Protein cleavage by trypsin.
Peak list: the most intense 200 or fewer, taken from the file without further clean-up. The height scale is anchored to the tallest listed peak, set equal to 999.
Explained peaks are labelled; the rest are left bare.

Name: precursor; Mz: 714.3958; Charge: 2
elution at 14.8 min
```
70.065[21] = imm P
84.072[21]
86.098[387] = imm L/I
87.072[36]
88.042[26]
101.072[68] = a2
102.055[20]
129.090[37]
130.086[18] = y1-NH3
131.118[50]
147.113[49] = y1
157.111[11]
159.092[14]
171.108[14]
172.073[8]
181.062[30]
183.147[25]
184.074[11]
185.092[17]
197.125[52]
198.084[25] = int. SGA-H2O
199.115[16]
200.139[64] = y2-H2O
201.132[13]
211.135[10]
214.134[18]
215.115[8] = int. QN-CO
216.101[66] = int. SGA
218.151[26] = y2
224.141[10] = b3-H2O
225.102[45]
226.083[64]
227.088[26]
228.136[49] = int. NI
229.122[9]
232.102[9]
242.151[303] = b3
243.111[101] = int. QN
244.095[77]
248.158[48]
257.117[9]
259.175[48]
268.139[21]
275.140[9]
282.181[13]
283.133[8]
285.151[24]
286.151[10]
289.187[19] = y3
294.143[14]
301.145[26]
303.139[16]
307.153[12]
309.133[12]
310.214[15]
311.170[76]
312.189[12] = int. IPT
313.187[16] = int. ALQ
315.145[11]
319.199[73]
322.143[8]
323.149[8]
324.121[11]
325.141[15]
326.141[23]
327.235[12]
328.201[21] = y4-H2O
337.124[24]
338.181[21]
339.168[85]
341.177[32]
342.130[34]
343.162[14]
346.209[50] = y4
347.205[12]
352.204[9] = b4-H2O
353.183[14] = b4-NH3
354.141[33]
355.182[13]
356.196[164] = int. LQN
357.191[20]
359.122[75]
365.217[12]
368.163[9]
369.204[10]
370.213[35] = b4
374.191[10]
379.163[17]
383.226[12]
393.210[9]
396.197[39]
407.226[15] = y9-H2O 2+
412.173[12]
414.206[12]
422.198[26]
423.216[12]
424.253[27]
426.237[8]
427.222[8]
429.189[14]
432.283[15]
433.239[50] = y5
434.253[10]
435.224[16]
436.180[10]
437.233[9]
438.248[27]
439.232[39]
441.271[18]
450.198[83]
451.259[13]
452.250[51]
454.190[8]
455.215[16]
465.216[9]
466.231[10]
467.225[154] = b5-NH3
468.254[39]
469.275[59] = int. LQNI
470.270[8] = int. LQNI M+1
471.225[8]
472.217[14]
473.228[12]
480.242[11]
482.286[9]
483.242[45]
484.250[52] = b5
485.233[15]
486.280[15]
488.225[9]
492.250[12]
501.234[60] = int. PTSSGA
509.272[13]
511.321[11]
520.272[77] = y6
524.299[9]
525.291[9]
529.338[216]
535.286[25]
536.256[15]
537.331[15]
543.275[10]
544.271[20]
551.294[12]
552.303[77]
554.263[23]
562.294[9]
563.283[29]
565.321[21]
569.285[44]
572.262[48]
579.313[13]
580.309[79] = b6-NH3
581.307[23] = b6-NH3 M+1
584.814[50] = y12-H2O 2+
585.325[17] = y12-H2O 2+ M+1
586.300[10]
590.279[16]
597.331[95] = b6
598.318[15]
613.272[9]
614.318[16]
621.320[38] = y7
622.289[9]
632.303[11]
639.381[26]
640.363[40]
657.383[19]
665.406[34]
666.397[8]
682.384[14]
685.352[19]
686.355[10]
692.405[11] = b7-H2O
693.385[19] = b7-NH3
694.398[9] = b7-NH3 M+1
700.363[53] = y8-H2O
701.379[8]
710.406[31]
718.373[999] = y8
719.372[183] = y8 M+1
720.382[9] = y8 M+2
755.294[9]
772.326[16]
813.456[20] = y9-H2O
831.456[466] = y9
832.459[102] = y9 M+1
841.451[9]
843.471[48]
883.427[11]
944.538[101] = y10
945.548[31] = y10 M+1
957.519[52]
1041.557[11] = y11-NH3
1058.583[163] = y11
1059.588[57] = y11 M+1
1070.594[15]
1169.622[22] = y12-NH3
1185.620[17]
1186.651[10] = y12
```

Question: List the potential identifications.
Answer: GALQNIIPTSSGAAK - 99%

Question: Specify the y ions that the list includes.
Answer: y1, y2, y3, y4, y5, y6, y7, y8, y9, y10, y11 and y12.

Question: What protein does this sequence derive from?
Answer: glyceraldehyde-3-phosphate dehydrogenase (phosphorylating) (413924, A0A7M7GYR6), residues 227 to 241.